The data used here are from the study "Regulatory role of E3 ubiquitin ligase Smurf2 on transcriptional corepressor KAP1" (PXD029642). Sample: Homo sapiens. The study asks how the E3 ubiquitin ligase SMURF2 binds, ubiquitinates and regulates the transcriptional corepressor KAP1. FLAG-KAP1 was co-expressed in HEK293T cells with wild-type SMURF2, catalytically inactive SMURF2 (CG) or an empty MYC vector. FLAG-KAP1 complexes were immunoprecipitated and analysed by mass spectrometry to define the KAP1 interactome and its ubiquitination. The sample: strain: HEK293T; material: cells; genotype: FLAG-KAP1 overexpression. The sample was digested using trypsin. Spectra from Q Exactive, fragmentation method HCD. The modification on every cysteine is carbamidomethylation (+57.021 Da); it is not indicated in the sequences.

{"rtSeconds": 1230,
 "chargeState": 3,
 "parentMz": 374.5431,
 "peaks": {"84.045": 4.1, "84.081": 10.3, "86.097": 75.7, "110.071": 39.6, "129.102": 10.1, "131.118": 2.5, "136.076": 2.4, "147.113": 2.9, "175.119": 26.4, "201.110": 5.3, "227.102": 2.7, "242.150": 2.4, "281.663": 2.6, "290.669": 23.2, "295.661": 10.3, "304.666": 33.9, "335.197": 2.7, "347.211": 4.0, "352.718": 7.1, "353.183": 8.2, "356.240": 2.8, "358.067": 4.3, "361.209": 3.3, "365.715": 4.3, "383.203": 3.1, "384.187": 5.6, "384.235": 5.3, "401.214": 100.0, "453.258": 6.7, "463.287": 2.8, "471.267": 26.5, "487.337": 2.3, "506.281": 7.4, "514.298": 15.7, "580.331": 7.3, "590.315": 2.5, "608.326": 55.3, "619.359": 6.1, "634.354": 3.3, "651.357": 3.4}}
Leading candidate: RNISHIPER, probability 99%
Chemical formula: C47H80N18O14 | Error: -2.4 ppm | Intensity explained: 80% | Cleavages seen: 5 of 8 | Source protein: Zinc finger protein 627 (ZNF627, Q7L945) | Protein's organism: Homo sapiens | Observed mass: 1120.607 Da
Fragment matches: 401.214 y3, 86.097 Imm-L/I, 608.326 b5, 110.071 Imm-H, 304.666 b5^2, 471.267 b4, 175.119 y1, 514.298 y4, 295.661 b5-H2O^2, 580.331 a5, 453.258 b4-H2O, 384.187 y3-NH3, 201.110 y3^2, 384.235 b3, 84.045 Imm-E-H2O, 651.357 y5, 361.209 b6^2, 383.203 y3-H2O, 356.240 a3, 227.102 int. PE, 590.315 b5-H2O